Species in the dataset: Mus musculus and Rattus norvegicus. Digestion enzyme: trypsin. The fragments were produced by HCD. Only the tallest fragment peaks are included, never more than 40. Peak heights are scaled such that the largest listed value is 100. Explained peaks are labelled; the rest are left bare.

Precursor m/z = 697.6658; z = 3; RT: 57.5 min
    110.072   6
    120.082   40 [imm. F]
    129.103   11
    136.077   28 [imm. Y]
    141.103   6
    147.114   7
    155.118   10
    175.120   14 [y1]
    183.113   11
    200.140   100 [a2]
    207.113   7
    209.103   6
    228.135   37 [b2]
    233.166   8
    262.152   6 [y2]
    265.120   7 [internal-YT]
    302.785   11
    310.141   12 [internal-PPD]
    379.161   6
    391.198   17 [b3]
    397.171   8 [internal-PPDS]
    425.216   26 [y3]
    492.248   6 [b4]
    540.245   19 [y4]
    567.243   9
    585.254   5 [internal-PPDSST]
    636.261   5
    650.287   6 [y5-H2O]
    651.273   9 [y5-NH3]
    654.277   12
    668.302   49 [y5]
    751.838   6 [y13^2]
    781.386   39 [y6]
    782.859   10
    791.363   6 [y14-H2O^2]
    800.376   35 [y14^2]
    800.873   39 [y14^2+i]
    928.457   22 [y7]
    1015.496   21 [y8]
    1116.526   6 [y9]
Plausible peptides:
1) NIYTPPDSSTSFIQDYSR: high
Error: +7.8 ppm
Neutral mass: 2089.976 Da
Stretches of unproven order: N1-I2, P6-S9